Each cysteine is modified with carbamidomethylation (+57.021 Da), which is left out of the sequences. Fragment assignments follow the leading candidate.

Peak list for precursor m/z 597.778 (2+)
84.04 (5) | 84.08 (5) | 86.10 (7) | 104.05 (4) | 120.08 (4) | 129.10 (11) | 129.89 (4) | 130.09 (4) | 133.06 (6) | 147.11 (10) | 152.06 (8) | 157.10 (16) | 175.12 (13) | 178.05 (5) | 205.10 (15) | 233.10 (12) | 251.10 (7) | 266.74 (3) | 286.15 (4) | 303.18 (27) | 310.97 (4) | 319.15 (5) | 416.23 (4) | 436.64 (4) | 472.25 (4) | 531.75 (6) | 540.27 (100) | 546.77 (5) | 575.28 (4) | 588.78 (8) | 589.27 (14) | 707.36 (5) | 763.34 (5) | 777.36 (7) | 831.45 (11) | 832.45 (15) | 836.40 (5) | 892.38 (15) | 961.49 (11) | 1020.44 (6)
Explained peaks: 84.04 (immonium E-H2O) | 120.08 (immonium F) | 175.12 (y1) | 286.15 (y2-NH3) | 303.18 (y2) | 531.75 (y8-NH3++) | 540.27 (y8++) | 588.78 (precursor-H2O++) | 589.27 (precursor-NH3++) | 707.36 (y5) | 763.34 (b6) | 836.40 (y6) | 892.38 (b7) | 1020.44 (b8)
Assignment: DSREQFEQR
Confidence: 0.99
PTMs: none
Theoretical neutral mass: 1193.5425 Da
Matched intensity: 53%
Bond coverage: 6 of 8
Source protein: Small ribosomal subunit protein uS10 (rpsJ, Q931G5)
Protein's organism: Staphylococcus aureus
Observed mass: 1193.541 Da
Order taken from the database: S2-R3, Q5-F6

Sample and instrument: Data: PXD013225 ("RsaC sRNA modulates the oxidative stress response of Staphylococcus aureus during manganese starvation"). Derived from Staphylococcus aureus. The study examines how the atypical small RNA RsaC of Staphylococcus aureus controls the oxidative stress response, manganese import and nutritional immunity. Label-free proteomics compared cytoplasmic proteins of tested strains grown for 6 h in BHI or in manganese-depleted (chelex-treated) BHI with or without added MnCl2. Experimental condition: material: cytoplasmic proteins; method: label-free nanoLC-MS/MS. The protease here was trypsin.